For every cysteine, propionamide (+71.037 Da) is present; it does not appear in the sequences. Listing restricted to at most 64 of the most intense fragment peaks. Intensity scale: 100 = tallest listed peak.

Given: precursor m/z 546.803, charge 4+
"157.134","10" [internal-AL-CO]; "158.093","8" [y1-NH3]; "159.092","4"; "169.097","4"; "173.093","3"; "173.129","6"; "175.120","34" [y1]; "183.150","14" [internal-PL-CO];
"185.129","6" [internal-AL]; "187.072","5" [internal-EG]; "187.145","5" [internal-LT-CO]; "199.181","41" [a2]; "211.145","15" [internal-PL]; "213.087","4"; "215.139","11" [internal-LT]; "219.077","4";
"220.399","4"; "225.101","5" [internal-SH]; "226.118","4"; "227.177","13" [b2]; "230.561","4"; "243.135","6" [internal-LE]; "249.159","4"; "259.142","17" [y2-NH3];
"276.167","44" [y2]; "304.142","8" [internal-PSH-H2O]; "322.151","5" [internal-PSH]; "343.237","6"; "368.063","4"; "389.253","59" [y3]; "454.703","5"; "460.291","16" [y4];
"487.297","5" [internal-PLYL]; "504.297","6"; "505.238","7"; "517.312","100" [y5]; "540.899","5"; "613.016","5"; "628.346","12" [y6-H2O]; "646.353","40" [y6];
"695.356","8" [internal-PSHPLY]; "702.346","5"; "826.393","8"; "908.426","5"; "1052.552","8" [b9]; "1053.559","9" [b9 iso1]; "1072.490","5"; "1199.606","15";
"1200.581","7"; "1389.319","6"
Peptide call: IIKNDFPSHPLYLEGALTR
Reliability: 90%
Modified residues: none | Elemental formula: C101H158N26O28 | Theoretical neutral mass: 2183.1739 Da | Organism: Homo sapiens | Neutral mass: 2183.183 Da | Stretches of unproven order: K3-H9, P10-L13

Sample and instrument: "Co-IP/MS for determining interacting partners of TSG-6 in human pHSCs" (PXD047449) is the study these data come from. Derived from Homo sapiens. Experimental condition: material: primary hepatic stellate cells; treatment: vehicle (PBS); time: 1 h; extract: anti-His tag co-immunoprecipitation. The proteins underwent trypsin digestion. Data were collected with HCD fragmentation on Orbitrap Fusion.